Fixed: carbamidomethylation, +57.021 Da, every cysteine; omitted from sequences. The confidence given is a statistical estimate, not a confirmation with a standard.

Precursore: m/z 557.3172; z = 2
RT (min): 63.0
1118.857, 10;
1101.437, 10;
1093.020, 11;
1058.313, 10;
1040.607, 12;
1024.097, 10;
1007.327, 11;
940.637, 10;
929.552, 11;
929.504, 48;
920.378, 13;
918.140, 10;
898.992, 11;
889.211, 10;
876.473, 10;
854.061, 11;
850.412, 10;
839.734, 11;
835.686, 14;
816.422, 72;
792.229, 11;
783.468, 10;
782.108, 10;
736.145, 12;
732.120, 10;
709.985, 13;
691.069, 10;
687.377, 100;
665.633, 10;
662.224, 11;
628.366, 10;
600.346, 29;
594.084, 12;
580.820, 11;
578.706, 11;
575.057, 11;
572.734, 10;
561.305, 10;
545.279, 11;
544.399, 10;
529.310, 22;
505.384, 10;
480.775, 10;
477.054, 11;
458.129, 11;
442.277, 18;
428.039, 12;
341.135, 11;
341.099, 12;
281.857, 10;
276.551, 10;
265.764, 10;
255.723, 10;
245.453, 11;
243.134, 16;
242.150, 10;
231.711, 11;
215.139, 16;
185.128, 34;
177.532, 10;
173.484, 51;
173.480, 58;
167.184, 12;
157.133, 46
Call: ALLESASPGLR (prob. 99%)
Calculated monoisotopic mass: 1112.6190 Da
Bonds covered: 6 of 10
From protein: TIR domain-containing protein (CHLRE_12g557503v5, A0A2K3D753)
Protein's organism: Chlamydomonas reinhardtii
Assigned peaks: 442.277 -> y4+, 529.310 -> y5+, 600.346 -> y6+, 687.377 -> y7+, 816.422 -> y8+, 929.504 -> y9+, 185.128 -> b2+, 157.133 -> a2+

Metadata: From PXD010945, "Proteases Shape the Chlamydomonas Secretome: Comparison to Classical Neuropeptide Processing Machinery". The biological material was derived from Chlamydomonas reinhardtii. Sample details: material: soluble secretome of mating gametes; extract: SDS-PAGE gel slice, tryptic digest. Digestion enzyme: trypsin. MS/MS on Orbitrap Fusion, fragmentation by HCD.